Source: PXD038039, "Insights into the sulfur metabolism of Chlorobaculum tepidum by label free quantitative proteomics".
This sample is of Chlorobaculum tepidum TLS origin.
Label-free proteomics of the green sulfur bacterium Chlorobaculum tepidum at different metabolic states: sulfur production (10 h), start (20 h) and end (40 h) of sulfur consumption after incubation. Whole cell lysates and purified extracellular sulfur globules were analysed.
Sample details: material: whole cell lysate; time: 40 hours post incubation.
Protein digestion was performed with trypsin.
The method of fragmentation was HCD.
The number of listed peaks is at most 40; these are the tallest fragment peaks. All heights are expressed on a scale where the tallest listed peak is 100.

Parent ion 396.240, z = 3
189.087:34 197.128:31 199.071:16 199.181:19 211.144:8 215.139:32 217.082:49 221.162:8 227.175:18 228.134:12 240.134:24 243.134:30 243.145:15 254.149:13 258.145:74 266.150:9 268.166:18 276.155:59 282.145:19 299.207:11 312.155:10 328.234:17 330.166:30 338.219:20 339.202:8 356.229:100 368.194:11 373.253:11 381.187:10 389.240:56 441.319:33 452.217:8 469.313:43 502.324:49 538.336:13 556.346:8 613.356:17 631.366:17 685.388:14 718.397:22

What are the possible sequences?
{"KGIGISELLEK": "near certain"}

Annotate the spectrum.
189.087 internal SE-CO | 199.071 internal SE-H2O | 199.181 internal LL-CO | 215.139 internal EL-CO | 217.082 internal SE | 227.175 internal LL | 228.134 internal GIG | 243.134 internal EL | 258.145 y2-H2O | 276.155 y2 | 299.207 b3 | 312.155 internal ISE-H2O | 328.234 a4 | 330.166 internal ISE | 338.219 b4-H2O | 339.202 b4-NH3 | 356.229 b4 | 389.240 y3 | 441.319 a5 | 469.313 b5 | 502.324 y4 | 538.336 b6-H2O | 556.346 b6 | 613.356 y5-H2O | 631.366 y5 | 685.388 b7 | 718.397 y6